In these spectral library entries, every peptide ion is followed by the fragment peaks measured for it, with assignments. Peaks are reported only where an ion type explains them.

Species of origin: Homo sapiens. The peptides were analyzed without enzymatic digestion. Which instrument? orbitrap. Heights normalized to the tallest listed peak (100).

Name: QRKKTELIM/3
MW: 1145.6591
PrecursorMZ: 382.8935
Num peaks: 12
150.058 85 y(1)
268.141 10 b(2)-NH3
285.167 7 b(2)
386.227 9 b(6) 2+
499.312 8 b(8) 2+
541.356 12 b(4)
753.436 17 b(6)-H2O
754.423 11 b(6)-NH3
771.447 28 b(6)
856.537 100 a(7)
866.519 45 b(7)-H2O
884.531 57 b(7)
Estimated confidence: 0.99

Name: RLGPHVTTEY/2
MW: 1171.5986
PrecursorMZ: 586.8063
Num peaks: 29
110.071 10 imm(H)
136.076 10 imm(Y)
175.108 1 int. TT-CO
182.081 8 y(1)
185.092 5 int. TT-H2O
201.124 2 int. VT
203.103 5 int. TT
213.087 1 int. TE-H2O
231.098 5 int. TE
270.193 1 b(2)
272.654 1 b(5)-NH3 2+
293.114 10 y(2)-H2O
327.214 4 b(3)
424.267 11 b(4)
431.748 2 b(8) 2+
533.331 42 a(5)
544.300 2 b(5)-NH3
561.326 100 b(5)
632.399 22 a(6)
660.394 22 b(6)
733.446 3 a(7)
743.432 23 b(7)-H2O
761.443 15 b(7)
834.497 4 a(8)
844.478 8 b(8)-H2O
862.487 2 b(8)
963.536 4 a(9)
973.522 5 b(9)-H2O
991.534 5 b(9)
Estimated confidence: 0.99

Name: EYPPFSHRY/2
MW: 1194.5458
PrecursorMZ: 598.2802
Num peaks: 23
110.071 4 imm(H)
120.081 9 imm(F)
136.076 55 imm(Y)
182.081 5 y(1)
195.113 2 int. PP
217.134 6 int. PF-CO
245.129 1 int. PF
265.119 20 a(2)
275.102 2 b(2)-H2O
293.114 2 b(2)
338.183 2 y(2)
355.175 2 y(5) 2+
458.215 1 y(3)-NH3
475.240 4 y(3)
545.246 1 y(4)-NH3
562.273 14 y(4)
709.341 20 y(5)
722.371 1 int. PPFSHR
788.389 5 y(6)-H2O
789.366 6 y(6)-NH3
806.394 100 y(6)
886.418 4 y(7)-NH3
903.446 54 y(7)
Estimated confidence: 0.99